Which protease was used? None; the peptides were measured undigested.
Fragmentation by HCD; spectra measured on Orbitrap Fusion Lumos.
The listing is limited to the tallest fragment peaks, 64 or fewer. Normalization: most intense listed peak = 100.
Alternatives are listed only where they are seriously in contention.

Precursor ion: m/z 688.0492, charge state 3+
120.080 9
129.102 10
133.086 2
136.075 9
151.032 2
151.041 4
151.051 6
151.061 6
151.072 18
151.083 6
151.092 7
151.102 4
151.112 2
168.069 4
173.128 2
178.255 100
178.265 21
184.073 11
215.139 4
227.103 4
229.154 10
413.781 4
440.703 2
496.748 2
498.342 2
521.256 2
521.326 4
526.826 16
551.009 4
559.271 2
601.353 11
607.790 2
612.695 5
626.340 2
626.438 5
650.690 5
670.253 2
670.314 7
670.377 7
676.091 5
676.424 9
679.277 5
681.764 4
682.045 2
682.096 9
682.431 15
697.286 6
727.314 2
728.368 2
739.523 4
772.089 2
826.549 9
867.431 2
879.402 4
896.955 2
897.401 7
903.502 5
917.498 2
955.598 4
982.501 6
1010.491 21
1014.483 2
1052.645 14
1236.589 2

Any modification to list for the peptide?
Reportable modification: yes; cyclisation to pyroglutamate on the N-terminus.

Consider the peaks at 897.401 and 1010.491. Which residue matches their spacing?
The gap comes to 113.090. The residue that fits is leucine or isoleucine (L/I), residue mass 113.084.

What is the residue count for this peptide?
Number of residues: 18.

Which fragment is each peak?
- y2 +PI, 229.154
- y4 +RI, 498.342
- y5 +K, 626.438
- y6 +L, 739.523
- y7 +S, 826.549
- y7++, 413.781
- y8 +E, 955.598
- y9 +P, 1052.645
- y9++, 526.826
- y16+++, 612.695
- b6, 697.286
- b8 +IS, 897.401
- b9 +L, 1010.491
- b11 +PE, 1236.589
- b16++, 917.498
- b6-H2O, 679.277
- b8-H2O, 879.402
- b9-H2O++, 496.748
- a9, 982.501
- prec-H2O+++, 682.045

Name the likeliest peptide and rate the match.
(pyro)-QDGEQRISLPESLKRIPI
Assignment confidence: 99%